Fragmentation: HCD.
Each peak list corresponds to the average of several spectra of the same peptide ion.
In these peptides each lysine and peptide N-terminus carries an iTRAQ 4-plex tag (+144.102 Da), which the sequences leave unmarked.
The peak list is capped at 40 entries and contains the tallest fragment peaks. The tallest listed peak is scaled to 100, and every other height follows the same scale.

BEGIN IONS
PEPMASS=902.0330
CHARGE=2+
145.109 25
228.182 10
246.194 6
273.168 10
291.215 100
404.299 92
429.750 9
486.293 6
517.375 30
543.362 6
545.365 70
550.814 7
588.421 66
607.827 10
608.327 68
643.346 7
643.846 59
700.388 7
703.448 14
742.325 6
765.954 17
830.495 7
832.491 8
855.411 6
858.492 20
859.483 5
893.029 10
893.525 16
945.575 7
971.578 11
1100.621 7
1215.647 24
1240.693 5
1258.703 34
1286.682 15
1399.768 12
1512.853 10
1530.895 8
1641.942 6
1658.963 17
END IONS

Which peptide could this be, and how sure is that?
QKPSEIEDAIIK
Match confidence: 99%

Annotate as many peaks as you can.
y1 at 291.215, y2 at 404.299, b2 at 545.365, b8++ at 608.327, y4 at 588.421, b9++ at 643.846, y10 at 1258.703, whole tag at 145.109, b8 at 1215.647, b5 at 858.492, y11++ at 765.954, precursor-NH3++ at 893.525, b9 at 1286.682, y5 at 703.448, b10 at 1399.768, b6 at 971.578, b11 at 1512.853, precursor-H2O++ at 893.029, b1 at 273.168, y6 at 832.491, y11 at 1530.895, b7++ at 550.814, y7 at 945.575, b7 at 1100.621, a5 at 830.495, b10++ at 700.388, b6++ at 486.293, b5 isotope at 859.483, y10-H2O at 1240.693